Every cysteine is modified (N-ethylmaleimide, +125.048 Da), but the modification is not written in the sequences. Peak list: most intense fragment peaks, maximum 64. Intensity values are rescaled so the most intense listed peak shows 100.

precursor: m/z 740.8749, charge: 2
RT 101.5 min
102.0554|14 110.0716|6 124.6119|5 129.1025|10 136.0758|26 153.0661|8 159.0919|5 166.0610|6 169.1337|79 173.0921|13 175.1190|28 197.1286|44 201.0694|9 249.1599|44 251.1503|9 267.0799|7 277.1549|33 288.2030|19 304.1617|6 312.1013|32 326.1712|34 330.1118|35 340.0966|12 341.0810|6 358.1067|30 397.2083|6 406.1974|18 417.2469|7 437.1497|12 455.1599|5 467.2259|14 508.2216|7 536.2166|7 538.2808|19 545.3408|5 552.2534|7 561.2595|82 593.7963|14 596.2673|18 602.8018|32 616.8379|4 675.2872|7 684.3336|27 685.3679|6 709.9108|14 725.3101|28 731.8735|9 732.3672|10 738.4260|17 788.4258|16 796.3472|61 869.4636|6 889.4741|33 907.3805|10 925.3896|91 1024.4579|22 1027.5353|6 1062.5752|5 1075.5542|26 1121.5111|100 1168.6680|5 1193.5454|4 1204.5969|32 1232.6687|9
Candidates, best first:
1. LYEWTNEKELR (99%)
Modified residues: none
Monoisotopic mass: 1479.7358 Da
Cleavages seen: 9 of 10
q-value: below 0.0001
Species: Drosophila melanogaster
Residues whose order the peaks leave open: N6-E7
Identified fragments: 102.0554 imm. E, 136.0758 imm. Y, 159.0919 imm. W, 175.1190 y1+, 249.1599 a2+, 277.1549 b2+, 288.2030 y2+, 406.1974 b3+, 417.2469 y3+, 538.2808 y8++, 545.3408 y4+, 593.7963 y9-H2O++, 602.8018 y9++, 684.3336 y10++, 731.8735 parent-H2O++, 732.3672 parent-NH3++, 788.4258 y6+, 889.4741 y7+, 1075.5542 y8+, 1193.5454 b9+, 1204.5969 y9+
Apparently also in the isolation window: ECPVEAEEYER [z=2] - 304.1617 y2+, 358.1067 b2+, 455.1599 b3+, 467.2259 y3+, 596.2673 y4+, 725.3101 y5+, 796.3472 y6+, 925.3896 y7+, 1024.4579 y8+, 1121.5111 y9+

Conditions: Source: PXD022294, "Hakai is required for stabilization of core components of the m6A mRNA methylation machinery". Sample: Drosophila melanogaster. Conditions of this sample: strain: S2R+; material: cells; genotype: control knockdown (lacZ dsRNA). The proteins were cleaved with trypsin. Which instrument and fragmentation? Q Exactive Plus and HCD.